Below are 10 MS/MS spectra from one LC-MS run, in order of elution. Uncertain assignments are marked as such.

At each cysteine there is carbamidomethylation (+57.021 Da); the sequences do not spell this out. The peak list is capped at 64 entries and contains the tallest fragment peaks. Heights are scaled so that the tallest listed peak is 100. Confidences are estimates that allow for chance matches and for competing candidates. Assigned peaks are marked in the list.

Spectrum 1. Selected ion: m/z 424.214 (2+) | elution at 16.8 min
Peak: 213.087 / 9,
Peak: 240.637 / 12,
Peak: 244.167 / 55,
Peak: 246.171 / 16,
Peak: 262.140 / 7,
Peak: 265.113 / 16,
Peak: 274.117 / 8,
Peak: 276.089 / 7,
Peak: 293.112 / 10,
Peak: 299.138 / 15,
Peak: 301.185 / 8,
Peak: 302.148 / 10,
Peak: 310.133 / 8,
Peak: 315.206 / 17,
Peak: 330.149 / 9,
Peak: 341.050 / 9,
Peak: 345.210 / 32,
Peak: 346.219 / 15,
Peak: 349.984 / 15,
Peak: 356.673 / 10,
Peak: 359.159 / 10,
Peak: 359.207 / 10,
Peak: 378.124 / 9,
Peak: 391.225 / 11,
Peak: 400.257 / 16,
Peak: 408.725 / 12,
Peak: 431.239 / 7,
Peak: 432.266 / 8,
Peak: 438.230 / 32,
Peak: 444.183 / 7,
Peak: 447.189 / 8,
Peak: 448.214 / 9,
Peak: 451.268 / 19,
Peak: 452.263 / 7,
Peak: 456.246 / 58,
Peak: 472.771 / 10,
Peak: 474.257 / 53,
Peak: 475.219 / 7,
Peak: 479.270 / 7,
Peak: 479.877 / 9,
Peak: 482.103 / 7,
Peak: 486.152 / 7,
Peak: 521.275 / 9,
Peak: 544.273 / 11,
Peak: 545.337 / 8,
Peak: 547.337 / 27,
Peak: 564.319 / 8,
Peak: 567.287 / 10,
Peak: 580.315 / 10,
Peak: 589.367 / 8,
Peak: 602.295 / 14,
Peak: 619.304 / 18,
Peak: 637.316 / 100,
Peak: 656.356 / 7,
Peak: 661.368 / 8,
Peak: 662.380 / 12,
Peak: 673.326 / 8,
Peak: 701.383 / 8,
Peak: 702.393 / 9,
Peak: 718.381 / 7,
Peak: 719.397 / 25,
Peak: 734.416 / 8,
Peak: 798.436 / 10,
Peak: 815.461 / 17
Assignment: no peptide assigned
Neutral mass: 846.413 Da

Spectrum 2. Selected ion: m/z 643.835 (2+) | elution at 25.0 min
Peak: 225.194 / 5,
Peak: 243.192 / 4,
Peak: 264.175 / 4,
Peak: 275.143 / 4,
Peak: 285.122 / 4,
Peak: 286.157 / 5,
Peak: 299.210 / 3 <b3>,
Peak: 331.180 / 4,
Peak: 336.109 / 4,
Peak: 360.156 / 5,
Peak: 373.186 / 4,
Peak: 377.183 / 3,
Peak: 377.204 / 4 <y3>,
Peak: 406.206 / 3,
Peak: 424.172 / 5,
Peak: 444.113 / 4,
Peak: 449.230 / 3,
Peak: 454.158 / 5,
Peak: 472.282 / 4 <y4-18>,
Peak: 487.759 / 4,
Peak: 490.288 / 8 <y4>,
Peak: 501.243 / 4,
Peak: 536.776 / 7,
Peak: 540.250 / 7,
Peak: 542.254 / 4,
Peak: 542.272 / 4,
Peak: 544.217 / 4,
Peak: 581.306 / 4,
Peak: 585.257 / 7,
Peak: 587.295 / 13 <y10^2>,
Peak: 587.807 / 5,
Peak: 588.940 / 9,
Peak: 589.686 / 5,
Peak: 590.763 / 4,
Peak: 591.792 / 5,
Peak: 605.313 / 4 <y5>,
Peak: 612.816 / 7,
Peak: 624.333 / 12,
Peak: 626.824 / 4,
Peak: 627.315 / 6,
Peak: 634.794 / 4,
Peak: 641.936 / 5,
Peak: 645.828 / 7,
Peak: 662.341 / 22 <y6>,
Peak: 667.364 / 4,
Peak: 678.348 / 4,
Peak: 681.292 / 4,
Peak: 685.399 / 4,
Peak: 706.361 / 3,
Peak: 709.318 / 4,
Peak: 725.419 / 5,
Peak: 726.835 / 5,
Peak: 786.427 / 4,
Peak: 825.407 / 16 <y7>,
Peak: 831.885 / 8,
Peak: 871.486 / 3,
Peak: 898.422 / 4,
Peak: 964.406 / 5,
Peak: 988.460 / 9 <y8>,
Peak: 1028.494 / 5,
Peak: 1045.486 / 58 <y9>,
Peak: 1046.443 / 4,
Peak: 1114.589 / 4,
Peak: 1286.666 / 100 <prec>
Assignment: LKGYYGN(deam)LTEK
Probability correct: 99%
Mods: deamidation on N7
Chemical formula: C59H91N13O19
Share of listed intensity explained: 49%
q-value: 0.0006
From protein: Small ribosomal subunit protein uS4 (rpsD, B8H053)
Location: 58-68
Neutral mass: 1285.655 Da

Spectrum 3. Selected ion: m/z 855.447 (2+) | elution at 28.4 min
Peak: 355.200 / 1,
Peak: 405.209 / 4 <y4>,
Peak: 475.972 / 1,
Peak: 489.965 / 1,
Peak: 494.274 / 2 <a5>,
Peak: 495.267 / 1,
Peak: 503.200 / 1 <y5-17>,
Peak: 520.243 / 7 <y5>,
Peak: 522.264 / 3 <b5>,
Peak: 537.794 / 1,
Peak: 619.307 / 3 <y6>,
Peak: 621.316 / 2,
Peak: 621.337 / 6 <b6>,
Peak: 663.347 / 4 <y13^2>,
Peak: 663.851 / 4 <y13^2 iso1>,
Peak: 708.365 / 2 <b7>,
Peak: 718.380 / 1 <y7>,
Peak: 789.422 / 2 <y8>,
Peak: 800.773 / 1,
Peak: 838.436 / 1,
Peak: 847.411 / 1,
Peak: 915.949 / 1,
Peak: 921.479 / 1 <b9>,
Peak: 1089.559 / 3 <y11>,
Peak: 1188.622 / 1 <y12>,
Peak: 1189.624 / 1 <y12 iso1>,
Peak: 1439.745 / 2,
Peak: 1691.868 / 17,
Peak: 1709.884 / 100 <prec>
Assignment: EAALHVSNVAVVDSNGK
Probability correct: 99%
Mods: none
Chemical formula: C72H120N22O26
Share of listed intensity explained: 82%
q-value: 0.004
From protein: Large ribosomal subunit protein uL24 (rplX, B8H4E5)
Location: 62-78
Neutral mass: 1708.879 Da

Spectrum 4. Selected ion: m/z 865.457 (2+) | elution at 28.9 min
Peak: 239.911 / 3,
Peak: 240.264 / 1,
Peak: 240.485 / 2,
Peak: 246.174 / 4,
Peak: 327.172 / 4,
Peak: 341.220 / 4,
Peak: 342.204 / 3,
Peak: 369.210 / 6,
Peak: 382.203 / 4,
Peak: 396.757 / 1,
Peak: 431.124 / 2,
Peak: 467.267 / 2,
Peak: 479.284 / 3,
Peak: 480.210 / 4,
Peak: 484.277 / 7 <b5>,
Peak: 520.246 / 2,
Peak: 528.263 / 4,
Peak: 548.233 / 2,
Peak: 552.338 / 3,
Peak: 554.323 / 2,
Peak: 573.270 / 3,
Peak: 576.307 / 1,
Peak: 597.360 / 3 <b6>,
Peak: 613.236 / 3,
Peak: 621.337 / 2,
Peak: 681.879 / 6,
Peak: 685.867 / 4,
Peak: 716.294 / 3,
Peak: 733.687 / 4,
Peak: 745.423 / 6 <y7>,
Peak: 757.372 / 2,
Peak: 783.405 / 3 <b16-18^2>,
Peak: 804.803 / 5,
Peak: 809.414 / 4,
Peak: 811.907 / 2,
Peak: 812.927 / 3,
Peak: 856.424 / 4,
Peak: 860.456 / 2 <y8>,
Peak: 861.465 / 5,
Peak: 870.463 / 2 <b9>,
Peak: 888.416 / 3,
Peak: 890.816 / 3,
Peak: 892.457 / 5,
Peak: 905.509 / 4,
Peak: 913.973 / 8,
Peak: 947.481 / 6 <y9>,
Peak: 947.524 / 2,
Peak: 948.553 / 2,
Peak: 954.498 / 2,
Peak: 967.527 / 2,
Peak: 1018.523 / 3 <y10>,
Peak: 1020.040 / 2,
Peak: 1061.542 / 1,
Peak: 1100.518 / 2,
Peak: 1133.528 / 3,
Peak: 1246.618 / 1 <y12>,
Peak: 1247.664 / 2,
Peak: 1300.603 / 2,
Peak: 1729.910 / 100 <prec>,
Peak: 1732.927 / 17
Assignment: LAGELLDASN(deam)NRGTAVK
Probability correct: 45%
Neutral mass: 1728.899 Da

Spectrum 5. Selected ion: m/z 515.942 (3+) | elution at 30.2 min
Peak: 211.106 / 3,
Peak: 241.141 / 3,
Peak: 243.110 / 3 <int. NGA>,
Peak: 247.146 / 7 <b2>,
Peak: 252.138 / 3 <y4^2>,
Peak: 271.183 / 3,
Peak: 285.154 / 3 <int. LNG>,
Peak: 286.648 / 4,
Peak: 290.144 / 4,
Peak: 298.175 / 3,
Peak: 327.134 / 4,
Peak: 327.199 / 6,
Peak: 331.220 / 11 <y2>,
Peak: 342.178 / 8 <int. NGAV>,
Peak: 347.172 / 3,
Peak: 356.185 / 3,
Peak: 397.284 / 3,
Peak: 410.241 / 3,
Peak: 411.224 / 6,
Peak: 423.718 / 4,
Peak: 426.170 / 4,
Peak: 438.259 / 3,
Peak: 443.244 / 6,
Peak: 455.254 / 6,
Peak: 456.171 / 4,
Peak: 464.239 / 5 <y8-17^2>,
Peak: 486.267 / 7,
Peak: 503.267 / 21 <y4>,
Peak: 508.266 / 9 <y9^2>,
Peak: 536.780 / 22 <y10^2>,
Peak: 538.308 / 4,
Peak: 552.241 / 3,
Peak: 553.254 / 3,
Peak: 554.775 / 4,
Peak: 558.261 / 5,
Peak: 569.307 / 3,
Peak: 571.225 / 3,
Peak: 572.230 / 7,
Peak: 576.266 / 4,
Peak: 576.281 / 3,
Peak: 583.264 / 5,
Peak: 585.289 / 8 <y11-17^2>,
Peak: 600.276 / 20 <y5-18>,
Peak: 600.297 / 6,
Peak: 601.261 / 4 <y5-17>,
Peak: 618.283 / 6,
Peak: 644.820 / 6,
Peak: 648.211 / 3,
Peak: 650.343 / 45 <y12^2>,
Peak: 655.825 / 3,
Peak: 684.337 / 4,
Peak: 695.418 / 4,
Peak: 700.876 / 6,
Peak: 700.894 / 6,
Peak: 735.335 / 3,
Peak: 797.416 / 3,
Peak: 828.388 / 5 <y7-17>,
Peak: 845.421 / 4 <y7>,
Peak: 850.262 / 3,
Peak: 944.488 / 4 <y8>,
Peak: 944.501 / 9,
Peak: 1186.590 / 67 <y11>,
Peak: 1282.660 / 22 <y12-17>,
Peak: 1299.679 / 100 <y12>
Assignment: FVLNGAVVQN(deam)GDRR
Probability correct: 95%
Mods: deamidation on N10
Chemical formula: C66H108N22O21
Share of listed intensity explained: 66%
From protein: Probable flagellum biosynthesis repressor protein FlbT (flbT, B8H5S2)
Location: 13-26
Neutral mass: 1544.804 Da

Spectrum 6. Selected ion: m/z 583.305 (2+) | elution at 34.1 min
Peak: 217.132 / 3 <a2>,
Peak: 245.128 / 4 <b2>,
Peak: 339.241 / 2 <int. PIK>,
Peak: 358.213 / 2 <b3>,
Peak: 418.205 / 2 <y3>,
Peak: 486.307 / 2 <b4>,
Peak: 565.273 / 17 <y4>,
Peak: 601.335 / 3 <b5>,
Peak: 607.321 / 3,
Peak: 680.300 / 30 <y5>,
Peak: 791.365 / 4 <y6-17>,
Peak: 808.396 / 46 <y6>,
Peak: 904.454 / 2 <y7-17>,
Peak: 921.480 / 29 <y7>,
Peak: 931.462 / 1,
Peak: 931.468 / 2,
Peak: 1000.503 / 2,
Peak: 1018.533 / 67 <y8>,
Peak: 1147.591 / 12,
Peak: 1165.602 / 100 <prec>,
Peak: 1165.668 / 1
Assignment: FPIKDFNER
Probability correct: 99%
Mods: none
Chemical formula: C54H80N14O15
Share of listed intensity explained: 94%
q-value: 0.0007
From protein: DNA-directed RNA polymerase subunit beta (rpoB, B8GZW7)
Location: 61-69
Neutral mass: 1164.595 Da

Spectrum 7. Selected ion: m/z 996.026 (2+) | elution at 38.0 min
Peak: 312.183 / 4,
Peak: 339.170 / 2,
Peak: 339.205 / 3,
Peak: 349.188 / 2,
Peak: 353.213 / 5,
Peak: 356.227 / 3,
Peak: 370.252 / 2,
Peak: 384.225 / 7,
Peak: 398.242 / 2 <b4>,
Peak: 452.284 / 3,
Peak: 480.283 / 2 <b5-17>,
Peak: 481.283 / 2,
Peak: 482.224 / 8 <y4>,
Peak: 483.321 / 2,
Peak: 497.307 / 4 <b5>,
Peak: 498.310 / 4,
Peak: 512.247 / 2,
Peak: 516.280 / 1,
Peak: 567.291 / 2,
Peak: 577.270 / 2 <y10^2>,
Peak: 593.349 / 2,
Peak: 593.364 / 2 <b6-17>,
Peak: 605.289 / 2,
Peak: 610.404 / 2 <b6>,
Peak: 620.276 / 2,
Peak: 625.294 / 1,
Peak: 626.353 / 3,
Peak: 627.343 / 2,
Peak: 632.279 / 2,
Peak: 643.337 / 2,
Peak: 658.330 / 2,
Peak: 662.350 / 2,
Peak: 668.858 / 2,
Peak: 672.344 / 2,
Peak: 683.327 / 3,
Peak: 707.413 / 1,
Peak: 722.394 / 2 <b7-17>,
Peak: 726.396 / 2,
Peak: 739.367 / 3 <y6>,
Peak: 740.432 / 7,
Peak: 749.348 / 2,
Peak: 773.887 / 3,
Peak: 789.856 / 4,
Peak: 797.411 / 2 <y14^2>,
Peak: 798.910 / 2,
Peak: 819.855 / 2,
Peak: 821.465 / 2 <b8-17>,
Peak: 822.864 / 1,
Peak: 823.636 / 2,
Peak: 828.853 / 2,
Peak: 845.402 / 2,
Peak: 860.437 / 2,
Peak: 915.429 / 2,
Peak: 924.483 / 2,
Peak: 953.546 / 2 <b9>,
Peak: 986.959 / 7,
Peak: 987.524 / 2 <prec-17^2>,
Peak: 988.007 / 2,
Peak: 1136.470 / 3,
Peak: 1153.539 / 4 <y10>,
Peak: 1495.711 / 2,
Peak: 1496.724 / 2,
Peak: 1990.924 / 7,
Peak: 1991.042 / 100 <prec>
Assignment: LGNLVLEVN(deam)GLEKEYGDK
Probability correct: 65%
Neutral mass: 1990.037 Da

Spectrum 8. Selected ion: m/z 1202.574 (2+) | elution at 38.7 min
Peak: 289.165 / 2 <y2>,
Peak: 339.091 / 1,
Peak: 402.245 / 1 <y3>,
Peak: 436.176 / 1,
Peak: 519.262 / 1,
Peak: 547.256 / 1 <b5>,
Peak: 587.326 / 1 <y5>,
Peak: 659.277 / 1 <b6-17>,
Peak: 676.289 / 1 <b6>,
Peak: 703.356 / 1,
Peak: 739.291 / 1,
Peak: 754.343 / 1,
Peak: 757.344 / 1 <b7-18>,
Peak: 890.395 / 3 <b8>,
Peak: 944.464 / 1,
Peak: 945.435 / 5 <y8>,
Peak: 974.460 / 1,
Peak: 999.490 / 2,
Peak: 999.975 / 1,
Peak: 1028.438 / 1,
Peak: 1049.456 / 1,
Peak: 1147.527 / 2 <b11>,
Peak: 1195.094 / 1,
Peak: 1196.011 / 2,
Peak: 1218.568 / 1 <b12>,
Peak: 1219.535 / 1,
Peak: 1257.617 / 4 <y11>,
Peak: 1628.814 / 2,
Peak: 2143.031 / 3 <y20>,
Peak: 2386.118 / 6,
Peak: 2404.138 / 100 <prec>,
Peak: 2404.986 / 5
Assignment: NFDGLEVDGTVAQIN(deam)QDGQLNR
Probability correct: 50%
Other candidates: NFDGLEVDGTVAQINQ(deam)DGQLNR, 30%; NFDGLEVDGTVAQ(deam)INQDGQLNR, 5%
The peaks do not settle the modification site.
From protein: TonB-dependent outer membrane receptor ChvT (chvT, A0A0H3CCA6)
Location: 179-200
Neutral mass: 2403.133 Da

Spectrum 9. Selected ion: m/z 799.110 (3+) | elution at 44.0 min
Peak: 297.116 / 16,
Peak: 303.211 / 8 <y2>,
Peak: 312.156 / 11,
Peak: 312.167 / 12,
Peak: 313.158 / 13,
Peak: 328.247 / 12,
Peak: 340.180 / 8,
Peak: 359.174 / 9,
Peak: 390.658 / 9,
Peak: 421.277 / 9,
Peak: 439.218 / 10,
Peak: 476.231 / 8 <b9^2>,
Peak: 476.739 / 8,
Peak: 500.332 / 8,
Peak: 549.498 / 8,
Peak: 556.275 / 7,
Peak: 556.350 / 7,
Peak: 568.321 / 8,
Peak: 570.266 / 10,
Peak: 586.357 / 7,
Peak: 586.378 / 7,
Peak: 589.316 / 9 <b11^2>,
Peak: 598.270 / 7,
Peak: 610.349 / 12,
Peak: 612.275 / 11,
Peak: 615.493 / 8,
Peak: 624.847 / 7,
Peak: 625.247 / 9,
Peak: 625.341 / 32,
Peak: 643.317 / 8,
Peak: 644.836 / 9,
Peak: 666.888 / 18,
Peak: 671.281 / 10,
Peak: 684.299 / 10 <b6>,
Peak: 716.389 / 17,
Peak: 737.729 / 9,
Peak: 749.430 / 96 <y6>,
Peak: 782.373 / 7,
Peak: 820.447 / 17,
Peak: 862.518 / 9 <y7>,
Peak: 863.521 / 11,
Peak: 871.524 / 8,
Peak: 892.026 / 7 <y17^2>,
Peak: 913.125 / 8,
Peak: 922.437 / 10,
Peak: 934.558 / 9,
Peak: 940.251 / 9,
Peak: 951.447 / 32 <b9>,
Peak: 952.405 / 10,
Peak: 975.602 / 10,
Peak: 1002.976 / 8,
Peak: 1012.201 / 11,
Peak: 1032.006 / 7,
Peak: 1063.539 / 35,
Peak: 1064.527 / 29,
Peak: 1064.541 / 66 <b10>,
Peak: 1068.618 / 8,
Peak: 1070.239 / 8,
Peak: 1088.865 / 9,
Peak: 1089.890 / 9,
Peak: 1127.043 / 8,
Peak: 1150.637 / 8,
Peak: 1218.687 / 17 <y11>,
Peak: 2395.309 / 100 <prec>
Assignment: N(deam)RPEDAPIGLIAVDALYSPVKR
Probability correct: 85%
Mods: deamidation on N1
Chemical formula: C107H175N29O33
Share of listed intensity explained: 38%
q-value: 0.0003
From protein: DNA-directed RNA polymerase subunit alpha (rpoA, B8H4F8)
Location: 160-181
Neutral mass: 2394.308 Da

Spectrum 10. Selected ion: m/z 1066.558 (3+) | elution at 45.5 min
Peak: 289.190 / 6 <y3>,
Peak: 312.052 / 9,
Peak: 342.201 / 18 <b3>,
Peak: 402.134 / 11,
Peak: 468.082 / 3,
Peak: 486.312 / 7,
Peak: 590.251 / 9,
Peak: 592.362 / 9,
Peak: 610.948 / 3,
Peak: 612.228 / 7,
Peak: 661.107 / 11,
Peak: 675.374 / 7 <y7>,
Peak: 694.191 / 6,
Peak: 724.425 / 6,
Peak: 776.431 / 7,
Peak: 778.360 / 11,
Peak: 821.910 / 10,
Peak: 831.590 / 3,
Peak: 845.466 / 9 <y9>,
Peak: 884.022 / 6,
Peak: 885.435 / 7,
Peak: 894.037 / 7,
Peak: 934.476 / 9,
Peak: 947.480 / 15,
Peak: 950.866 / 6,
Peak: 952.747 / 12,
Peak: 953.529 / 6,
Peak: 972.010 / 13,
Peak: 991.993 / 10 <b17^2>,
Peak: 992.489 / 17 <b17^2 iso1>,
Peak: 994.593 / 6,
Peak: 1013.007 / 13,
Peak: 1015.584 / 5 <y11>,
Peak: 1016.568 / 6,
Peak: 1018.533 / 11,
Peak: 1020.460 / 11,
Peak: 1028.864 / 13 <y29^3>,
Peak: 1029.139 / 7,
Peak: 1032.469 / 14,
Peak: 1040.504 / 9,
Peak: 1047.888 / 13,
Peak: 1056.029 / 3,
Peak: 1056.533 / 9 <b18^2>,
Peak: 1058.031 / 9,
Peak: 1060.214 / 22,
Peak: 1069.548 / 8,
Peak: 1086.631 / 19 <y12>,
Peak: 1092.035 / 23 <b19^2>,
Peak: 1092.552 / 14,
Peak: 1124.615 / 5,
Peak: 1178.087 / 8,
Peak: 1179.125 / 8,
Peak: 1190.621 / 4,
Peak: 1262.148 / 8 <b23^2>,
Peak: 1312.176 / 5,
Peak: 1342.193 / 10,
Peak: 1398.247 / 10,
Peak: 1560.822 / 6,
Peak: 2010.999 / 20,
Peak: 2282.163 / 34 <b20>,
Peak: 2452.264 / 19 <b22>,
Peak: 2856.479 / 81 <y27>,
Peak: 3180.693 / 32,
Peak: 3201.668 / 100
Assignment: LLDPPLHEFLPHTEEDVQ(deam)AVAVATGLDAAK
Probability correct: 25%
Other candidates: LLDPPLHEFLPHTEEDVQAVAVATGLDAAK at M+1, 15%
The extra dalton could be deamidation or an isotope peak.
Neutral mass: 3196.652 Da

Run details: Origin (species): Caulobacter vibrioides NA1000. Proteolytic enzyme: trypsin. Instrument used: timsTOF Pro.